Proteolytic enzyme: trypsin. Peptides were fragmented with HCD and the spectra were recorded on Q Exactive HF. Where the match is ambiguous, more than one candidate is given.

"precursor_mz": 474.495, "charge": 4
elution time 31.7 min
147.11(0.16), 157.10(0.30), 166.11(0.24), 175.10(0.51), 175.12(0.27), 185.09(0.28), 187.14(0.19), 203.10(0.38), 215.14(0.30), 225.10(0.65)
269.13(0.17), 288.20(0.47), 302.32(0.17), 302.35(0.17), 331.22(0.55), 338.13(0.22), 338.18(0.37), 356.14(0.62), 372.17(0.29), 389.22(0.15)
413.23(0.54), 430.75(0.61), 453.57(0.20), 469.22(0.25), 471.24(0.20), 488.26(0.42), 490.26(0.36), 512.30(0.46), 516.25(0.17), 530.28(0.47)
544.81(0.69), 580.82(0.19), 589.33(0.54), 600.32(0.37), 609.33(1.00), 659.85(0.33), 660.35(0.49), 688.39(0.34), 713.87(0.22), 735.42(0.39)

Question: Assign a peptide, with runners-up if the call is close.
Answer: MSHLPNGVSFHVVTNQK 0.99

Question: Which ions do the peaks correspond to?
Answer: y1 147.11, int PNG 269.13, b3-H2O 338.13, int SHL 338.18, b3 356.14, int SFH 372.17, y3 389.22, y7 2+ 413.23, b4 469.22, int VSFH 471.24, y4 490.26, y9 2+ 530.28, y5 589.33, y6 688.39, y13 2+ 713.87

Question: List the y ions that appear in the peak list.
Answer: y1, y3, y4, y5, y6, y7, y9 and y13.

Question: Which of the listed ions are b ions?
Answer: b3 and b4.

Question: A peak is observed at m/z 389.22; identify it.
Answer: It is y3 at m/z 389.22: the last 3 residues (NQK), charge 1+.